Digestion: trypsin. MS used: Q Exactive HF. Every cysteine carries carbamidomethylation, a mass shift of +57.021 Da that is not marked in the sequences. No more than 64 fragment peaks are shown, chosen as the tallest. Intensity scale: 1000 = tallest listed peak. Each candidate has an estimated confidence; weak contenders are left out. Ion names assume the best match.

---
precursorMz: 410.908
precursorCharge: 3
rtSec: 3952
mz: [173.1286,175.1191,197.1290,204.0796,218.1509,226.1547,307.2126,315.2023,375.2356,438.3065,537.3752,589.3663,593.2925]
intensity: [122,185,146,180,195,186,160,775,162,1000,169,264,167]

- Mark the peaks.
  - y2, 218.1509
- y3, 315.2023
- y5, 593.2925
- b2, 226.1547
- b4, 438.3065
- b5, 537.3752
- b3-H2O, 307.2126
- internal PV, 197.1290

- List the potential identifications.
  - KPVIVTDYPAK [99%]

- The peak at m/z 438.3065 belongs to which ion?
  Ion b4 is the peak at m/z 438.3065: the first 4 residues (KPVI), charge 1+.